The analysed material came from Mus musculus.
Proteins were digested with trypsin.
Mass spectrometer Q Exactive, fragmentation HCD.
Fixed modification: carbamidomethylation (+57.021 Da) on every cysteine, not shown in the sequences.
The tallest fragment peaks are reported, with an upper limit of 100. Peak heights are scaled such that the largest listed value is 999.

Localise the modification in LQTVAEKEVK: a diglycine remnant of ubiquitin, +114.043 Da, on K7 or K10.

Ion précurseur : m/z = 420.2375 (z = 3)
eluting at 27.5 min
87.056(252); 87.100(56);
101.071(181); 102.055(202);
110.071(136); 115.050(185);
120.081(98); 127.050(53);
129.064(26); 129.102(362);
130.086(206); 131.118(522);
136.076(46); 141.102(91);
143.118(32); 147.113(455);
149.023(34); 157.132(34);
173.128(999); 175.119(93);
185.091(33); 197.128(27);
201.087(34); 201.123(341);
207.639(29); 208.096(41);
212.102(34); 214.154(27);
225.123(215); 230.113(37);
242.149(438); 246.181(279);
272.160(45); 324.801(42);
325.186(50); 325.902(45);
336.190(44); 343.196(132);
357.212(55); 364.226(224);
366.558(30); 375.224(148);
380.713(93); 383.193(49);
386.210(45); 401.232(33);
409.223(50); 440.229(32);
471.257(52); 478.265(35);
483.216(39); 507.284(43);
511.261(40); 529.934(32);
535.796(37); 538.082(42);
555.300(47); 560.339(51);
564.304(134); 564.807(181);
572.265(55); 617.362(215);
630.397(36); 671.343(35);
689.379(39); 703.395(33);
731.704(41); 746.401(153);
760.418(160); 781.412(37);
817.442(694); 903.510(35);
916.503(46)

K7, not K10, is consistent with y1 at 147.113, y2 at 246.181 and y3 at 375.224. Modification site K7, peptide LQTVAEK[+114.0429]EVK.

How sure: confident
Assigned peaks:
147.113: y1
246.181: y2
375.224: y3
617.362: y4
746.401: y5
817.442: y6
409.223: y6++
916.503: y7
242.149: b2
343.196: b3
129.102: y1-H2O
130.086: y1-NH3
357.212: y3-H2O
564.304: y9-H2O++
225.123: b2-NH3
325.186: b3-H2O
214.154: a2
272.160: internal-TVA
471.257: internal-K[+114.0429]EV
572.265: internal-AEK[+114.0429]E
101.071: imm(Q)
102.055: imm(E)
564.807: y9-H2O++ M+1